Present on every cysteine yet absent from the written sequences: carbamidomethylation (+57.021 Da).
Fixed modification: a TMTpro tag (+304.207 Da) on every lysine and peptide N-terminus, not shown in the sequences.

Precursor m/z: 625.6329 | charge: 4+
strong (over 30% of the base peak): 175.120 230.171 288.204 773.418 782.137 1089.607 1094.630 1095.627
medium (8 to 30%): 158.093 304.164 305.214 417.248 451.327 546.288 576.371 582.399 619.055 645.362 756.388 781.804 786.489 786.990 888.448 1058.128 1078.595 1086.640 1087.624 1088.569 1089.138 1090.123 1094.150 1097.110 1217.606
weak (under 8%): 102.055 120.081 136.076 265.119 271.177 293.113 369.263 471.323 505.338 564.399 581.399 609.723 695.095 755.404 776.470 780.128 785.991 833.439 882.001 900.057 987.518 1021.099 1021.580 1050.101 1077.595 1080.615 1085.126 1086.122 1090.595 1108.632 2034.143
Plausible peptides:
1. KIKETVDQVEELR	99%
Modifications: only the fixed ones | Elemental formula: C92[13C]21H194N22[15N]6O33 | Theoretical neutral mass: 2498.4890 Da | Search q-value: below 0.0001 | Protein: Cytoplasmic dynein 1 heavy chain 1 (Dync1h1, Q9JHU4) | Order not fixed by the main ion series: I2-K3
Ion assignments: 102.055 immonium E, 158.093 y1-17, 175.120 y1, 271.177 y2-17, 288.204 y2, 305.214 intact tag, 369.263 b1(2+), 417.248 y3, 471.323 b4(3+), 546.288 y4, 576.371 b7(3+), 619.055 b8(3+), 645.362 y5, 695.095 b10(3+), 755.404 y6-18, 756.388 y6-17, 773.418 y6, 882.001 y12(2+), 888.448 y7, 987.518 y8, 1088.569 y9, 1217.606 y10

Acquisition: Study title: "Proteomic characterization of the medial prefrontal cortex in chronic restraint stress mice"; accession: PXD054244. Organism(s): Mus musculus. Recorded for this sample: material: medial prefrontal cortex. enzyme=trypsin. Tandem mass spectra were obtained on Orbitrap Fusion Lumos.